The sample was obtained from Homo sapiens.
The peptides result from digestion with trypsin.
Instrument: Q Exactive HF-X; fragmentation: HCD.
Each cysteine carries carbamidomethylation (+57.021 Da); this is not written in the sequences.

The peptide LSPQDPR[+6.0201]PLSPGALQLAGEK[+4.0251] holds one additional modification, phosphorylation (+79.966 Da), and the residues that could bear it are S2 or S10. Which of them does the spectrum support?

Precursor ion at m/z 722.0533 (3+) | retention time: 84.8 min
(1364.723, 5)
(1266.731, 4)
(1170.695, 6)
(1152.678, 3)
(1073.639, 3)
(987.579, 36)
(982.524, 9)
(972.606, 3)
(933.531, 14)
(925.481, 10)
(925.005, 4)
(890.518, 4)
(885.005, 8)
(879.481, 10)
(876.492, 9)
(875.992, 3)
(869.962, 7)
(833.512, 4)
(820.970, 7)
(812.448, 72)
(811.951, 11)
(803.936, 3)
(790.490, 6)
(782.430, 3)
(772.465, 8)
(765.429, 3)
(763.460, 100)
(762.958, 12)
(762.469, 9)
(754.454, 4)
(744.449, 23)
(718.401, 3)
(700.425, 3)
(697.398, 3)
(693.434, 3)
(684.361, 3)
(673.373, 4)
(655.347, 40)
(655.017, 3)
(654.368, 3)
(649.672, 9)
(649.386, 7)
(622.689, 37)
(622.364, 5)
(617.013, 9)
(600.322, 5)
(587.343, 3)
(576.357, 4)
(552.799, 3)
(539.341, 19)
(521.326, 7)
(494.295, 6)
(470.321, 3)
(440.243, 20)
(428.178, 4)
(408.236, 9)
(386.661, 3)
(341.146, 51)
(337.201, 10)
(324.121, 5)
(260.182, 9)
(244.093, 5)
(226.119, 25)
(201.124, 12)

The location is S10: LSPQDPR[+6.0201]PLS[+79.9663]PGALQLAGEK[+4.0251]. Agreement with b2 at 201.124, y15++ at 812.448 and y18++ at 982.524 is found for S10 but not for S2.

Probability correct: 99%
Ion assignments: 763.46 = y15-H3PO4++, 812.45 = y15++, 341.15 = internal PQD, 655.35 = y18+++, 987.58 = y10, 226.12 = internal PQ, 744.45 = y7-H2O, 440.24 = b8-H2O++, 933.53 = y18-H3PO4++, 201.12 = b2, 925.48 = y17-NH3++, 337.20 = y3, 879.48 = b8-H2O, 408.24 = y4, 260.18 = internal PR[+6.0201], 982.52 = y18++, 762.47 = y7, 885.01 = y17-H3PO4++, 820.97 = y16-H3PO4++, 521.33 = y5, 869.96 = y16++, 649.39 = y6, 494.30 = y10++, 244.09 = internal QD, 600.32 = internal PQDPR[+6.0201], 1364.72 = y13, 890.52 = y9, 833.51 = y8, 1266.73 = y13-H3PO4, 428.18 = internal SPQD, 470.32 = internal PR[+6.0201]PL, 803.94 = y15-NH3++, 684.36 = y19+++, 782.43 = b7-H2O